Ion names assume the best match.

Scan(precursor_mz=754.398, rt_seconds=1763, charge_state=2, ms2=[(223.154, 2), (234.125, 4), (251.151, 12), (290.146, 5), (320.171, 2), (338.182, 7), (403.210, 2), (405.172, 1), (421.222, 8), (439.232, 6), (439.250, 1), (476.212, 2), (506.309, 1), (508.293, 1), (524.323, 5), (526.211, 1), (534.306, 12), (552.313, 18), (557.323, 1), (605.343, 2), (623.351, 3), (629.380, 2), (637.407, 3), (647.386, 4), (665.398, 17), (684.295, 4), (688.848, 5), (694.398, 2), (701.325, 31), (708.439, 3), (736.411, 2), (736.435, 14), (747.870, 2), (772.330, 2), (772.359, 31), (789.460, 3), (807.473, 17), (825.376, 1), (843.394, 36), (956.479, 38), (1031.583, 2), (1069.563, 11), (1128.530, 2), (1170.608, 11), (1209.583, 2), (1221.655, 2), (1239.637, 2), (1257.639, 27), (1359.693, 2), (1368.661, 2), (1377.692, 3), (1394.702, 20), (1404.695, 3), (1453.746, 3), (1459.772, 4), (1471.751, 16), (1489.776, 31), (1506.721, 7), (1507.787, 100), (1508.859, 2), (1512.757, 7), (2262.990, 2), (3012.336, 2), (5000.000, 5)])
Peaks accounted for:
290.146 → y2
405.172 → y3
476.212 → y4
701.325 → y6
772.359 → y7
843.394 → y8
956.479 → y9
1069.563 → y10
1170.608 → y11
1257.639 → y12
1394.702 → y13
251.151 → b2
338.182 → b3
439.232 → b4
552.313 → b5
665.398 → b6
736.435 → b7
807.473 → b8
684.295 → y6-NH3
1239.637 → y12-H2O
688.848 → y13-H2O++
320.171 → b3-H2O
421.222 → b4-H2O
534.306 → b5-H2O
647.386 → b6-H2O
789.460 → b8-H2O
223.154 → a2
637.407 → a6
708.439 → a7
1507.787 → prec
Likeliest peptide: LHSTILAAPQADDR
Assignment confidence: 0.99
Other candidates: none
Elemental formula: C64H106N20O22
Calculated monoisotopic mass: 1506.7791 Da
Intensity explained: 78%
Bond coverage: 11 of 13
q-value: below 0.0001
Residues the ladder does not order: P9-Q10, D13-R14

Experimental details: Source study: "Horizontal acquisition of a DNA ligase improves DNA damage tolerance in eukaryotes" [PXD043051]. Sample from Adineta vaga. Sample conditions: material: whole animal soluble protein extract. Proteins were digested with trypsin. Analysis was carried out on timsTOF Pro.